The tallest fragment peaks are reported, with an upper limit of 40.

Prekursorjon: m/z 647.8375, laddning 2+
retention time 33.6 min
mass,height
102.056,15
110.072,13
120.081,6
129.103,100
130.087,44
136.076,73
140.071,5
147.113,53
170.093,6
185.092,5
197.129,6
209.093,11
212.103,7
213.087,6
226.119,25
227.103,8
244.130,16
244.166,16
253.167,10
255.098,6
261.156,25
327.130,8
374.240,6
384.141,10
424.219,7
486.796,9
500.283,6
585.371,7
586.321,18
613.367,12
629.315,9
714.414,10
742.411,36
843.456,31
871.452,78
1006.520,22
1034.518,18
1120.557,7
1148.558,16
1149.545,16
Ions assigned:
147.11 y1+ +K
261.16 y2+ +N
424.22 y3+ +Y
500.28 b4+
613.37 b5+ +L
742.41 b6+ +E
871.45 b7+ +E
1034.52 b8+ +Y
1148.56 b9+ +N
129.10 y1-H2O+
130.09 y1-NH3+
244.13 y2-NH3+
253.17 b2-NH3+
585.37 a5+
714.41 a6+
843.46 a7+
1006.52 a8+
1120.56 a9+
102.06 Imm-E
136.08 Imm-Y
Rank 1: LRETLEEYNK, probability 99%
PTMs: none
Molecular formula: C56H91N15O20
Calculated mass: 1293.6565 Da
Precursor mass error: +3.1 ppm
Intensity explained: 75%
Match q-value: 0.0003
Protein: Homeobox protein cut-like 1 (Cux1, P53564)
Position in protein: 118-127

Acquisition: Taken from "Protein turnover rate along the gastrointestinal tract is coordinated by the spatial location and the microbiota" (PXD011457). Material from Mus musculus was analysed. Sample details: fraction: SAX fraction pH 11. The digesting enzyme was trypsin. Precursors were fragmented using HCD.